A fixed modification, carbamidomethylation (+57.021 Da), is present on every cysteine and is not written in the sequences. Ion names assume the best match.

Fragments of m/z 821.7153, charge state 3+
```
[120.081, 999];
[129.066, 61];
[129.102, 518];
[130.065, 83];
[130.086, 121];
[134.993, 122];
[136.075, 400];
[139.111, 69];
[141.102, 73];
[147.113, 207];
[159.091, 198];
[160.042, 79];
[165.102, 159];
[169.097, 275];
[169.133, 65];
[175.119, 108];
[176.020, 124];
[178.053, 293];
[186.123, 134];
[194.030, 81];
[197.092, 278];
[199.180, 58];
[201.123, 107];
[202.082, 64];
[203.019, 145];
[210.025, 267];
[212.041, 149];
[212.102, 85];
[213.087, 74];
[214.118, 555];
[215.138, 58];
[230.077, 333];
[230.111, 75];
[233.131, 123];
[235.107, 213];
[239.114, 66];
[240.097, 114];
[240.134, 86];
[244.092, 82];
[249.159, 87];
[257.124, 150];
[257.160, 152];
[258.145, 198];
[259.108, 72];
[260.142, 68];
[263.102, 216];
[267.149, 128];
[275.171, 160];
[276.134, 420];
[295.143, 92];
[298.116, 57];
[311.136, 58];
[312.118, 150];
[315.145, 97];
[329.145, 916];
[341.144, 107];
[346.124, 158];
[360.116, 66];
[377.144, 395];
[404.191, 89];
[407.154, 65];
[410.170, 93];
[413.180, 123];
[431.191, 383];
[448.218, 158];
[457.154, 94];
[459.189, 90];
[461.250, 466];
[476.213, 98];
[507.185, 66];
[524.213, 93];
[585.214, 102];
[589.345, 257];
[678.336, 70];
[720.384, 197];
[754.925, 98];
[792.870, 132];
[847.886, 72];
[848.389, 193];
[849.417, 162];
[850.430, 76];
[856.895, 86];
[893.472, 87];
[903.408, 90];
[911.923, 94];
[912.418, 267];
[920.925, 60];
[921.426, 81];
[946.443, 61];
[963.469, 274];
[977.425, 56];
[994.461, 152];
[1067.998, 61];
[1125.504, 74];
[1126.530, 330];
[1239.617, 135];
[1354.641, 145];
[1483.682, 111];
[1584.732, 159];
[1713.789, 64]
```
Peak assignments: 120.081 [Imm-F]; 129.102 [y1-H2O]; 130.086 [y1-NH3]; 136.075 [Imm-Y]; 147.113 [y1]; 159.091 [Imm-W]; 186.123 [a2]; 197.092 [b2-NH3]; 202.082 [internal ND-CO]; 212.102 [internal QT-H2O]; 214.118 [b2]; 230.077 [internal ND]; 230.111 [internal QT]; 235.107 [internal DF-CO]; 244.092 [internal NE]; 257.124 [internal QQ]; 257.160 [y2-H2O]; 258.145 [y2-NH3]; 260.142 [internal MK]; 263.102 [internal DF]; 267.149 [internal FF-CO]; 275.171 [y2]; 276.134 [internal FQ]; 295.143 [internal FF]; 311.136 [b3-H2O]; 312.118 [b3-NH3]; 315.145 [internal WQ]; 329.145 [b3]; 346.124 [internal TED]; 377.144 [internal NDF]; 404.191 [internal FQQ]; 407.154 [internal YNE]; 410.170 [internal DFF]; 448.218 [a4]; 459.189 [b4-NH3]; 461.250 [y3]; 476.213 [b4]; 524.213 [internal NDFF]; 589.345 [y4]; 720.384 [y5]; 792.870 [y12^2]; 847.886 [y13-H2O^2]; 848.389 [y13-NH3^2]; 856.895 [y13^2]; 911.923 [y14-H2O^2]; 912.418 [y14-NH3^2]; 920.925 [y14^2]; 921.426 [y14^2 13C]; 946.443 [y7-NH3]; 963.469 [y7]; 994.461 [y15^2]; 1067.998 [y16^2]; 1125.504 [y17^2]; 1126.530 [y8]; 1239.617 [y9]; 1354.641 [y10]; 1483.682 [y11]; 1584.732 [y12]
Putative IDs: {"VNDFFQQTEDLYNEMKWQK": "high, 99%"}
Modifications: none | Elemental formula: C111H159N27O35S | Monoisotopic mass: 2462.1213 Da | Precursor mass error: +1.1 ppm | Taxon: Mus musculus | Observed mass: 2462.124 Da | Stretches of unproven order: V1-N2, N13-E14

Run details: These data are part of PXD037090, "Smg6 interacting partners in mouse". The sample was prepared from Mus musculus. Experimental condition: material: testis lysate; treatment: immunoprecipitation with anti-SMG7. The proteins underwent trypsin digestion. Spectra from LTQ Orbitrap Elite, fragmentation method HCD.